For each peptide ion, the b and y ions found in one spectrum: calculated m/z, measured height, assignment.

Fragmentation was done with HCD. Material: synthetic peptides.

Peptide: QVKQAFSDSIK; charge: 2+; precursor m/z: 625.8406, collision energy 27
<peaks>
147.113  55 [y1]
228.134  26 [b2]
260.197  15 [y2]
347.229  53 [y3]
356.229  7 [b3]
462.256  9 [y4]
484.288  6 [b4]
496.246  10 [b9++]
512.277  100 [y9++]
549.288  30 [y5]
555.325  4 [b5]
561.811  11 [y10++]
696.356  42 [y6]
767.393  91 [y7]
895.452  91 [y8]
904.452  9 [b8]
1023.547  97 [y9]
1104.568  11 [b10]
1122.615  6 [y10]
</peaks>

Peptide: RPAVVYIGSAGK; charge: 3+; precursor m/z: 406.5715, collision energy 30
<peaks>
147.113  46 [y1]
204.134  31 [y2]
266.658  3 [y6++]
275.171  22 [y3]
325.198  17 [b3]
362.203  13 [y4]
397.724  4 [y8++]
419.225  100 [y5]
424.267  80 [b4]
523.335  91 [b5]
532.309  48 [y6]
686.398  65 [b6]
695.372  26 [y7]
</peaks>

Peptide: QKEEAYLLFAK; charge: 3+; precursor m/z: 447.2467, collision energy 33
<peaks>
147.113  41 [y1]
183.113  19 [y3++]
218.150  73 [y2]
239.655  4 [y4++]
257.161  3 [b2]
293.645  2 [b5++]
296.197  3 [y5++]
365.218  88 [y3]
377.729  1 [y6++]
386.203  4 [b3]
478.302  100 [y4]
515.246  4 [b4]
586.283  11 [b5]
591.386  63 [y5]
749.346  9 [b6]
754.450  18 [y6]
825.487  3 [y7]
862.430  3 [b7]
954.529  2 [y8]
1083.572  2 [y9]
</peaks>

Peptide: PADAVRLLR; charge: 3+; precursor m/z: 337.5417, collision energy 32
<peaks>
169.097  3 [b2]
175.119  24 [y1]
279.198  2 [y4++]
284.124  3 [b3]
288.203  5 [y2]
305.669  1 [b6++]
328.732  3 [y5++]
355.161  2 [b4]
364.250  80 [y6++]
401.287  12 [y3]
418.753  1 [b8++]
421.764  26 [y7++]
457.283  100 [y8++]
557.388  1 [y4]
656.457  1 [y5]
</peaks>

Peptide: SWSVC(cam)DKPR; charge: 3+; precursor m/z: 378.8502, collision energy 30
<peaks>
175.119  13 [y1]
200.637  1 [y3++]
258.150  2 [y4++]
272.172  24 [y2]
274.119  14 [b2]
338.166  50 [y5++]
387.700  14 [y6++]
400.267  39 [y3]
431.216  30 [y7++]
515.294  29 [y4]
524.256  1 [y8++]
675.324  100 [y5]
774.393  6 [y6]
861.425  6 [y7]
</peaks>